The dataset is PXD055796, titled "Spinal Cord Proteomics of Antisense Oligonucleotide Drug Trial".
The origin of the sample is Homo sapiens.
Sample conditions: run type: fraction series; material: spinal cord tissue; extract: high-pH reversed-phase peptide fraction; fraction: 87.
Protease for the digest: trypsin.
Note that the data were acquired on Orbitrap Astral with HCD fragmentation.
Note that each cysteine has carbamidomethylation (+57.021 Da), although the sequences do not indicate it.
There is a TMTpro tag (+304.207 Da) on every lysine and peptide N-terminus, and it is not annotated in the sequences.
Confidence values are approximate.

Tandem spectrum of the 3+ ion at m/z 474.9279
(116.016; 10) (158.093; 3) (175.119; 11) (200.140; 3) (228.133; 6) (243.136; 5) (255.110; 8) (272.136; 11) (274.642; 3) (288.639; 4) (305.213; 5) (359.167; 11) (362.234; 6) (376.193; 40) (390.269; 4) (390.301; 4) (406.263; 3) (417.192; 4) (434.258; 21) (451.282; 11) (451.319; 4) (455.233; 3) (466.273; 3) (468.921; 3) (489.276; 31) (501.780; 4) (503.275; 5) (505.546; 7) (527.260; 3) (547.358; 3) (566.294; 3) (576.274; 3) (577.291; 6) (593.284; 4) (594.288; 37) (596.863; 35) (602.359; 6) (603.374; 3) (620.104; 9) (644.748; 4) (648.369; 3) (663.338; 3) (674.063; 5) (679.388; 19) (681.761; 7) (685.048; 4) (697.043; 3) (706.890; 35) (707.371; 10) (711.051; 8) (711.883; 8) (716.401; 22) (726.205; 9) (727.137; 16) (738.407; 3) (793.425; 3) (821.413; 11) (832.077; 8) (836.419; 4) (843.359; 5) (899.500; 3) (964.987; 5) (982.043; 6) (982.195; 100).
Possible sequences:
1. ECLNLLSNR - 99%
Mods: only the fixed ones
Calculated mass: 1421.7621 Da
Precursor mass error: -0.2 ppm
Intensity explained: 40%
Organism: Homo sapiens
Interpreted peaks: 158.09 y1-NH3, 175.12 y1, 272.14 y2-NH3, 305.21 intact tag, 359.17 y3-NH3, 376.19 y3, 406.26 a1, 434.26 b1, 468.92 prec-H2O^3+, 489.28 y4, 566.29 a2, 576.27 b2-H2O, 594.29 b2, 602.36 y5, 679.39 a3, 707.37 b3, 711.88 prec^2+, 716.40 y6, 821.41 b4